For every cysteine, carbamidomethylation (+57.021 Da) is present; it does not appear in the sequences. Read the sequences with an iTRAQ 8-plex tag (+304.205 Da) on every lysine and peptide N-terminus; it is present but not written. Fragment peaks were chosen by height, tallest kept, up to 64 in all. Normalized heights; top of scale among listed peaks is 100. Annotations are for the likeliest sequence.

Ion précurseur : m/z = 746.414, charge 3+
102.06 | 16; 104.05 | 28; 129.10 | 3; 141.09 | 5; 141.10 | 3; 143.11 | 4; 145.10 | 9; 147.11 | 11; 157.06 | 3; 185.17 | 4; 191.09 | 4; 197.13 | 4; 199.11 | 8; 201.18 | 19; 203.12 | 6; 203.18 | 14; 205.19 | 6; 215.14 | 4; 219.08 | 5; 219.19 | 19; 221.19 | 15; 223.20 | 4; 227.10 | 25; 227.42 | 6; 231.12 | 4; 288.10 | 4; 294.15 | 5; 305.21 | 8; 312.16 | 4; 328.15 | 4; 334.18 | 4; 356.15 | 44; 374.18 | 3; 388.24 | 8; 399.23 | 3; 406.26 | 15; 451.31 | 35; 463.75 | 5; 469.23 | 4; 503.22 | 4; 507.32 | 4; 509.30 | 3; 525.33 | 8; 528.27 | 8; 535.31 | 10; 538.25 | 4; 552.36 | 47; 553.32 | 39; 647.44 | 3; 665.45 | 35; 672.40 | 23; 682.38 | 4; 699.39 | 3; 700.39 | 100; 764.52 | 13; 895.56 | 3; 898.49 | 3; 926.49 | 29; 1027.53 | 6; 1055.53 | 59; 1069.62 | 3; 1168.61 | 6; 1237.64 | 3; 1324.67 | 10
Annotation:
102.06	immonium E
104.05	immonium M
191.09	SM-CO internal
199.11	PE-CO internal
219.08	SM internal
227.10	PE internal
356.15	PEE internal
406.26	b1
451.31	y1
525.33	a2
535.31	y7++
552.36	y2
553.32	b2
647.44	y3-H2O
665.45	y3
672.40	a3
682.38	b3-H2O
700.39	b3
764.52	y4
895.56	y5
898.49	a5
926.49	b5
1027.53	a6
1055.53	b6
1069.62	y7
1168.61	b7
1237.64	b8-H2O
1324.67	b9-H2O
Candidate: TFFPEEISSMVLTK, probability 99%
PTMs: only the fixed ones | Chemical formula: C89[13C]14H165N21[15N]2O29S | Share of listed intensity explained: 72% | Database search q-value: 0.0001 | Order not fixed by the main ion series: P4-E5

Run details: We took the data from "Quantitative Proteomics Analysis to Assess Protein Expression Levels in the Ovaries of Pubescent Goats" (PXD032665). Species sampled: Capra hircus. Conditions of this sample: strain: Anhui white goat; material: ovary; itraq mix: prepubertal and pubertal ovaries. Proteins were digested with trypsin. The instrument in this experiment was Q Exactive HF.